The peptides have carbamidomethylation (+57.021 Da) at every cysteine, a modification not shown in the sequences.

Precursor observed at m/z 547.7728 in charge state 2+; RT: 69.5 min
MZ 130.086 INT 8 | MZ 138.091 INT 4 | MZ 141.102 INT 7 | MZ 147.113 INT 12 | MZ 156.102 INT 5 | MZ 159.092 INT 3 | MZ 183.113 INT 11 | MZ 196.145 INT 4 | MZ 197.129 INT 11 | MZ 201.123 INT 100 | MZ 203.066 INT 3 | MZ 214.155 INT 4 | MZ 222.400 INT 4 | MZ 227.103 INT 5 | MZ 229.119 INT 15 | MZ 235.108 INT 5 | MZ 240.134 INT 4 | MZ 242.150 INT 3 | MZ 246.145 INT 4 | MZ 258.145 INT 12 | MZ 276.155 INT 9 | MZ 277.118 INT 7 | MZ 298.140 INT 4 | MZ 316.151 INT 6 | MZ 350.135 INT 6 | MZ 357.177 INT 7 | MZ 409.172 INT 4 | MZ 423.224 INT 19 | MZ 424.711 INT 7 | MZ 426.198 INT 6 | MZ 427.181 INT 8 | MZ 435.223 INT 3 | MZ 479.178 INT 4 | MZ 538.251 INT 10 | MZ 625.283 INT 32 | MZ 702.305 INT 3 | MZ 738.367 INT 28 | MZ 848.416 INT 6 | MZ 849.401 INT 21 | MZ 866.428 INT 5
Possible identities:
- DLQLSDFEK, probability 99%
Elemental formula: C48H75N11O18; Backbone bonds with an ion: 7 of 8; Source protein: Thylakoid membrane protein slr0575 family (KK1_029773, A0A151S154); Location: 227-235
Fragment assignments:
| m/z | ion |
|---|---|
| 147.113 | y(1) |
| 276.155 | y(2) |
| 423.224 | y(3) |
| 538.251 | y(4) |
| 625.283 | y(5) |
| 738.367 | y(6) |
| 866.428 | y(7) |
| 229.119 | b(2) |
| 357.177 | b(3) |
| 130.086 | y(1)-NH3 |
| 258.145 | y(2)-H2O |
| 848.416 | y(7)-H2O |
| 849.401 | y(7)-NH3 |
| 424.711 | y(7)-H2O(2+) |
| 201.123 | a(2) |
| 203.066 | internal-SD |
| 214.155 | internal-LQ-CO |
| 242.150 | internal-LQ |
| 277.118 | internal-FE |
| 298.140 | internal-LSD-H2O |
| 316.151 | internal-LSD |
| 350.135 | internal-SDF |
| 479.178 | internal-SDFE |

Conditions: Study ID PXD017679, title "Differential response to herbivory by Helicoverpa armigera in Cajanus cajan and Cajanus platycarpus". This one is from Cajanus cajan. Experimental condition: material: leaf. Protein cleavage by trypsin. For these measurements the instrument was Q Exactive HF.